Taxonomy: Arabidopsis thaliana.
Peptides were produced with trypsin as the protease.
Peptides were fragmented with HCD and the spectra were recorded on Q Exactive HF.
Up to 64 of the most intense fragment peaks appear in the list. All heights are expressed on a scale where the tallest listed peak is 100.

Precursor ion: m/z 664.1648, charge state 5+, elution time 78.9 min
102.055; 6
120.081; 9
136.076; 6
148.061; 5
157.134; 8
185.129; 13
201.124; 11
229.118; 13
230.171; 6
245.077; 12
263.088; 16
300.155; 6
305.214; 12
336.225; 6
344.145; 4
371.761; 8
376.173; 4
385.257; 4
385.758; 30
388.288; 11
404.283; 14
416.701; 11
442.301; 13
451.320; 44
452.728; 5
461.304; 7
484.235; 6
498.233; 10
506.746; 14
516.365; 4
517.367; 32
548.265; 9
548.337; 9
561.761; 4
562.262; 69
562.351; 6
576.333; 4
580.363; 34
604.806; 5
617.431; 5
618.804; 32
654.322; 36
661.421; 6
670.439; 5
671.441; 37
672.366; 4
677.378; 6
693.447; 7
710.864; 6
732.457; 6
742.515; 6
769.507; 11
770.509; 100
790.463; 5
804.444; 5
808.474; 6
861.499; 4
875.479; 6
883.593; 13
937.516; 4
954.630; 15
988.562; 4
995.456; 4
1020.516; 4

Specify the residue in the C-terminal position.
Residue: lysine (K).

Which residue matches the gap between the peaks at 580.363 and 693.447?
Delta = 113.084; match: leucine or isoleucine (L/I) (residue mass 113.084).

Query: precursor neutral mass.
Neutral mass = 5 × (m/z − 1.00728) = 3315.788 Da.

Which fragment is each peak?
  451.32 y(1) +K(tmtpro)
  580.36 y(2) +E
  693.45 y(3) +L
  808.47 y(4) +D
  937.52 y(5) +E
  672.37 b(3) +(tmtpro)-HET
  416.70 b(4)^2 +C(cam)
  995.46 b(5) +Y
  498.23 b(5)^2
  562.26 b(6)^2 +Q
  618.80 b(7)^2 +I
  654.32 b(8)^2 +A
  710.86 b(9)^2 +L
  562.35 y(2)-H2O
  790.46 y(4)-H2O
  344.15 internal DEV
  617.43 internal AIK(tmtpro)
  661.42 internal IK(tmtpro)D
  677.38 internal K(tmtpro)DE
  732.46 internal AIK(tmtpro)D
  102.06 imm E
  136.08 imm Y
  305.21 intact tag

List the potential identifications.
- (tmtpro)-HETC(cam)YQIALAIK(tmtpro)DEVEDLEK(tmtpro) (prob. 0.99)

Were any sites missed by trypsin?
Missed after K12; count 1.

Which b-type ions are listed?
b3, b4, b5, b6, b7, b8 and b9.

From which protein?
5-methyltetrahydropteroyltriglutamate--homocysteine methyltransferase 1 (MS1, O50008), residues 577 to 596; the same sequence is also encoded elsewhere (other genes: 4).